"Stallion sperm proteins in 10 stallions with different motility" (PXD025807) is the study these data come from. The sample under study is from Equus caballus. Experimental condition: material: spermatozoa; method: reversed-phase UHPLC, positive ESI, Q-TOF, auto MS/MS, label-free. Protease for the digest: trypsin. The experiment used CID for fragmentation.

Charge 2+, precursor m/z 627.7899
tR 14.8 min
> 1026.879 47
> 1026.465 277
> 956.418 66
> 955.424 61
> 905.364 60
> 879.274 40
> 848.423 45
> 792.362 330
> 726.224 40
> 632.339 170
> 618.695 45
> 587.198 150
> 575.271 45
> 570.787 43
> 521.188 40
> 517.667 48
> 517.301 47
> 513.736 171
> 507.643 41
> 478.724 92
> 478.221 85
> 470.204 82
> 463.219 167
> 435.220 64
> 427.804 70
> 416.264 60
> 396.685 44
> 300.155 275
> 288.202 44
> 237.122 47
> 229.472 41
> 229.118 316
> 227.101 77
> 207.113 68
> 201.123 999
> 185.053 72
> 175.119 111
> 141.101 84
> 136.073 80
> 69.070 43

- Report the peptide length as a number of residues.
  Length: 10 residues.

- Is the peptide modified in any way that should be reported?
  Yes, it carries carbamidomethylation on C5.

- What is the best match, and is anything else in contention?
  DIAYC(cam)DTQLR (0.99)

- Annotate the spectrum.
  a2 201.123, y6 792.362, b2 229.118, y8 1026.465, b3 300.155, y8^2 513.736, y5 632.339, b4 463.219, y1 175.119, y7^2 13C 478.724, y7^2 478.221, Imm-Y 136.073, a4 435.220, y7 955.424, y3 416.264, y4 517.301, y2 288.202, y6^2 396.685